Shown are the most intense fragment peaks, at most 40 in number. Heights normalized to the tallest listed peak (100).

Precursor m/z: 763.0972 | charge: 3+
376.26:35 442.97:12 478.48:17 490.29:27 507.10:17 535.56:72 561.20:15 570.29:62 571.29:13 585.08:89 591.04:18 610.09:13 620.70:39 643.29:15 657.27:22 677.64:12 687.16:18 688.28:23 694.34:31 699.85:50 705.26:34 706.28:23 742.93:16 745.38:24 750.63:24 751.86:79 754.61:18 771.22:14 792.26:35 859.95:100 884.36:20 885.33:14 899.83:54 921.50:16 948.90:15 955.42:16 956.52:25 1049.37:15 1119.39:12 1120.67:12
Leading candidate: (+229.16)-MSLPLLAGGVADDINTNK(+229.16)
Chance of being right: 99%
Competing matches: none
Mods: a TMT 6/10/11-plex tag on the N-terminus and a TMT 6/10/11-plex tag on K18 | Protein match: Disks large-associated protein 5 (DLGAP5, Q15398) | Species: Homo sapiens | Observed mass: 2286.270 Da | Order taken from the database: M1-L3, P4-L5, D13-I14
Peak labels:
mz,ion
376.26,y1
490.29,y2
591.04,y3
705.26,y4
1119.39,y8
610.09,y9++
561.20,b3
771.22,b5
884.36,b6
955.42,b7
535.56,b9++
585.08,b10++
620.70,b11++
677.64,b12++
792.26,b14++
899.83,b16++
956.52,b17++
688.28,y4-NH3
885.33,b6 13C

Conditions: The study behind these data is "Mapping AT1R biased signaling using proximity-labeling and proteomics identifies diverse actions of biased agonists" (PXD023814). Source organism: Homo sapiens. Sample details: material: cells (streptavidin-enriched proximity-labeled proteins); genotype: doxycycline-inducible AT1R-APEX overexpression; extract: biotin-streptavidin enrichment; method: TMT multiplexed labeling, Orbitrap. Digestion enzyme: trypsin. How were the ions fragmented? By CID. Fragment masses are of low resolution, good to about 0.5 m/z.